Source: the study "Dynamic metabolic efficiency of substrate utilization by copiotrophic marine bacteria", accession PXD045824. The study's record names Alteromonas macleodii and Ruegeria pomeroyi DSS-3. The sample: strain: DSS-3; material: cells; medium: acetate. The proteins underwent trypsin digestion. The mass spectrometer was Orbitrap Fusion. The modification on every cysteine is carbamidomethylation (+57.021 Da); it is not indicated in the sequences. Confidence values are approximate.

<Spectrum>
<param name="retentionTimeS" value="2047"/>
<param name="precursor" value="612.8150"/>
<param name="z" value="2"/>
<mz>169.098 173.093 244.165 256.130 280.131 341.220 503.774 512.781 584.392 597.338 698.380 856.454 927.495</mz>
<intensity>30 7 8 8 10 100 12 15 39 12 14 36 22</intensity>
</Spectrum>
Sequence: EAPASATAGQPPK
Posterior probability: 0.99
Mods: none | Formula: C52H85N15O19 | Theoretical neutral mass: 1223.6146 Da | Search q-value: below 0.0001 | Order not shown by the fragments: E1-A2, S5-A6, A8-Q10, P12-K13
Labelled peaks: internal-AP 169.098, a(2) 173.093, y(2) 244.165, internal-PAS 256.130, b(3)-H2O 280.131, y(3) 341.220, y(11)-H2O 2+ 503.774, y(11) 2+ 512.781, y(6) 597.338, y(7) 698.380, y(9) 856.454, y(10) 927.495